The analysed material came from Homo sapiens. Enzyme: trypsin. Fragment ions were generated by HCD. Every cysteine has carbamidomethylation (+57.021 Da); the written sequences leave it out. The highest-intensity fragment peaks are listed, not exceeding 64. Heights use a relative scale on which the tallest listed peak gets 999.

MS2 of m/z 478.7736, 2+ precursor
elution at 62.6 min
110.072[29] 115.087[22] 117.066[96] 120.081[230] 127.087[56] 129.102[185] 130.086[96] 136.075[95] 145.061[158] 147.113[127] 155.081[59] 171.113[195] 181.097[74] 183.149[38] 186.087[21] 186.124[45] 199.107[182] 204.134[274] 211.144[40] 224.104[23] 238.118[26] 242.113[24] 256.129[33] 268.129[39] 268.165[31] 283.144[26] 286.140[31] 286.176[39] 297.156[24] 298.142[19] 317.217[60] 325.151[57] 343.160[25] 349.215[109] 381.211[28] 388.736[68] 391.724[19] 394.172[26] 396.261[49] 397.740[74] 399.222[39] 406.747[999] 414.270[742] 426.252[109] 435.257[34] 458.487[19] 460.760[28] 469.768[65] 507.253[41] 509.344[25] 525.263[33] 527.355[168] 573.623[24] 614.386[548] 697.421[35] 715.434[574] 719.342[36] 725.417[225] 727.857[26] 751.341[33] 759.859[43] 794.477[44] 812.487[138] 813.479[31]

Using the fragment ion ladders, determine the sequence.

For the precursor at m/z 478.7736 in charge state 2+, the neutral mass is 955.533 Da.

The y ladder begins at 19.018 (water plus a proton) and is read from the C-terminus:
y1 147.113: +128.095 = K
y2 204.134: +57.021 = G
y3 317.217: +113.083 = L/I
y4 414.270: +97.053 = P
y5 527.355: +113.085 = L/I
y6 614.386: +87.031 = S
y7 715.434: +101.048 = T
y8 812.487: +97.053 = P
Interval from the last y ion to the full peptide (MH+): 144.05 = a gap (could be G + S, in either order)

b series | from N-terminus | start H+ (1.007):
b2 145.061: +144.054 = a gap (could be G + S, in either order)
b3 242.113: +97.052 = P
b4 343.160: +101.047 = T

The steps fix [gap 144.054]PTSLPLGK, where a mass stands for residues that they leave open. L is written for L/I.

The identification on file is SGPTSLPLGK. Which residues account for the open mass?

144.054: SG, 144.053 by calculation
Total: 955.534 Da calculated, 955.533 Da from the precursor.

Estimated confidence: 0.99
Interpreted peaks: 117.066 is a2, 127.087 is int GP-CO, 129.102 is y1-H2O, 130.086 is y1-NH3, 145.061 is b2, 147.113 is y1, 155.081 is int GP, 171.113 is int LG, 181.097 is int PT-H2O, 183.149 is int LP-CO, 186.124 is y2-H2O, 199.107 is int PT, 204.134 is y2, 211.144 is int LP, 224.104 is b3-H2O, 238.118 is int GPT-H2O, 242.113 is b3, 256.129 is int GPT, 268.129 is int PTS-H2O, 268.165 is int PLG, 286.140 is int PTS, 317.217 is y3, 325.151 is b4-H2O, 343.160 is b4, 349.215 is y7-H2O++, 396.261 is y4-H2O, 397.740 is y8-H2O++, 399.222 is int PTSL, 406.747 is y8++, 414.270 is y4, 426.252 is y9-H2O++, 435.257 is y9++, 469.768 is prec-H2O++, 525.263 is b6-H2O, 527.355 is y5, 614.386 is y6, 697.421 is y7-H2O, 715.434 is y7, 794.477 is y8-H2O, 812.487 is y8